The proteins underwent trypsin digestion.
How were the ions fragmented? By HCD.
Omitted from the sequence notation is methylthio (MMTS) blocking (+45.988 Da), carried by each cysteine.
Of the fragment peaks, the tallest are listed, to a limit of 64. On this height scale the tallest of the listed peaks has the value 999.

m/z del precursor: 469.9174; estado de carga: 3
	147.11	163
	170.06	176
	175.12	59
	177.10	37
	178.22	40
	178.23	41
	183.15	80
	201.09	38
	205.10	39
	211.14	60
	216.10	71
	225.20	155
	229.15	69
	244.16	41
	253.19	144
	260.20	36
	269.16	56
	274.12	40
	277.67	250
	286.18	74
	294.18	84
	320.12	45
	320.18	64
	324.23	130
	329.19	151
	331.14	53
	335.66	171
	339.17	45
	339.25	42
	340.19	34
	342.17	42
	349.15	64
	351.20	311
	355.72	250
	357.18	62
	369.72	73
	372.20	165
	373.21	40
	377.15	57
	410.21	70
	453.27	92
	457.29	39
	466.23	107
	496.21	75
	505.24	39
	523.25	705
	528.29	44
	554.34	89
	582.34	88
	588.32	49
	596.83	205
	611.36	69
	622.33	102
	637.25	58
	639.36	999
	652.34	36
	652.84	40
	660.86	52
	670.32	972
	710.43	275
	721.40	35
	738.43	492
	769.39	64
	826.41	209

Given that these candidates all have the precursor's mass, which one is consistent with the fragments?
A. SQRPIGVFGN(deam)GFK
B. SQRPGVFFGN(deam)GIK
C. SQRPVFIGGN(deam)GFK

Option A.

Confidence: 99%
Peak identities: 639.36 [b6], 670.32 [y6], 523.25 [y5], 738.43 [b7], 351.20 [y3], 710.43 [a7], 826.41 [y8], 596.83 [y11 2+], 335.66 [y6 2+], 372.20 [b3], 147.11 [y1], 466.23 [y4], 622.33 [b6-NH3], 554.34 [a5], 582.34 [b5], 294.18 [y2], 183.15 [int. PI-CO], 369.72 [b7 2+], 216.10 [b2], 611.36 [a6], 320.18 [b6 2+], 769.39 [y7], 211.14 [int. PI], 377.15 [int. FGN(deam)G], 660.86 [y12 2+], 320.12 [int. FGN(deam)], 652.84 [y12-NH3 2+ isotope], 205.10 [int. FG], 177.10 [int. FG-CO], 652.34 [y12-NH3 2+], 721.40 [b7-NH3]